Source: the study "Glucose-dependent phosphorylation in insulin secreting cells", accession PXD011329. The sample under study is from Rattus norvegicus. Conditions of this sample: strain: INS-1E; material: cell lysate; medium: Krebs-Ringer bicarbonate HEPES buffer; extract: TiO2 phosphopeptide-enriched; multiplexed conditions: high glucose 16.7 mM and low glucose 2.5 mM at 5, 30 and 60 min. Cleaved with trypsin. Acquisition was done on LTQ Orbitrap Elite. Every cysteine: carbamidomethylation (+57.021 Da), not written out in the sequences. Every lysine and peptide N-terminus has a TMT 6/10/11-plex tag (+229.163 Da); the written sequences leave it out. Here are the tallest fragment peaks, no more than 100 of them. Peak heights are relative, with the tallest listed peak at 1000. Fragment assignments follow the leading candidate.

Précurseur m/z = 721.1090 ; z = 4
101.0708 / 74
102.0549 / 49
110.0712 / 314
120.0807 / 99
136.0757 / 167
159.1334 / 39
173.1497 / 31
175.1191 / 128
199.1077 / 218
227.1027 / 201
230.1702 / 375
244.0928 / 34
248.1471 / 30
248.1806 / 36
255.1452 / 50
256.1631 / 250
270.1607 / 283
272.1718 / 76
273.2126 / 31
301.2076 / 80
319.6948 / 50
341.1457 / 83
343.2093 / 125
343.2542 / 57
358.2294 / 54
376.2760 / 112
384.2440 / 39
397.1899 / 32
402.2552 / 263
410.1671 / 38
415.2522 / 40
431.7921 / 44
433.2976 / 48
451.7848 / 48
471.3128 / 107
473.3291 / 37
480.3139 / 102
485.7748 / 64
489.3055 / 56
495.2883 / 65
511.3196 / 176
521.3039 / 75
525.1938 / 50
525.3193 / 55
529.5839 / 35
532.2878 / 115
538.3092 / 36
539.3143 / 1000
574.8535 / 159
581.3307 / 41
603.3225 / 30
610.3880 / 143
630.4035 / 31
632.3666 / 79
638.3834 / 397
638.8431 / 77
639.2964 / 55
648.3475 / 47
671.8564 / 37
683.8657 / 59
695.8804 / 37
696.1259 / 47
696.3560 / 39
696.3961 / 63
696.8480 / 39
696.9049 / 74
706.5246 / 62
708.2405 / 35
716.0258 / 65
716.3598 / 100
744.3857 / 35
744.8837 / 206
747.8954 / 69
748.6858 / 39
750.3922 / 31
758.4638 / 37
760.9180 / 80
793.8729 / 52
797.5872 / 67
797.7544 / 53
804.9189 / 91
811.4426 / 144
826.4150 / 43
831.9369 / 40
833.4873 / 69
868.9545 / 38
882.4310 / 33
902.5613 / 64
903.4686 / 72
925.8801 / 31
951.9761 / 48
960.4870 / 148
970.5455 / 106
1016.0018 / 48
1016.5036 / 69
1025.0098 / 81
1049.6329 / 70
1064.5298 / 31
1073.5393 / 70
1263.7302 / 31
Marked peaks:
175.1191: y1+ +R
343.2093: y3+ +PA
902.5613: y6+ +TTK
451.7848: y6++
1049.6329: y7+ +F
525.3193: y7++
574.8535: y8++ +V
1263.7302: y9+ +D
632.3666: y9++
696.3961: y10++ +Q
760.9180: y11++ +E
811.4426: y12++ +T
868.9545: y13++ +D
748.6858: y17+++
301.2076: b1+ +A
402.2552: b2+ +T
539.3143: b3+ +H
270.1607: b3++
638.3834: b4+ +V
319.6948: b4++
903.4686: y14-H3PO4++
960.4870: y15-H3PO4++
1025.0098: y16-H3PO4++
1073.5393: y17-H3PO4++
384.2440: b2-H2O+
521.3039: b3-H2O+
273.2126: a1+
511.3196: a3+
610.3880: a4+
199.1077: int PE-CO
227.1027: int PE
244.0928: int EN
341.1457: int PEN
101.0708: Q immonium
102.0549: E immonium
110.0712: H immonium
120.0807: F immonium
230.1702: whole tag
Likeliest peptide: ATHVPENS(+79.97)DTEQDVFTTKPAR (prob. 98%)
Theoretical neutral mass: 2880.4061 Da | Taxon: Rattus norvegicus | Measured neutral mass: 2880.407 Da | Residues whose order the peaks leave open: P5-S8, T16-K18, P19-A20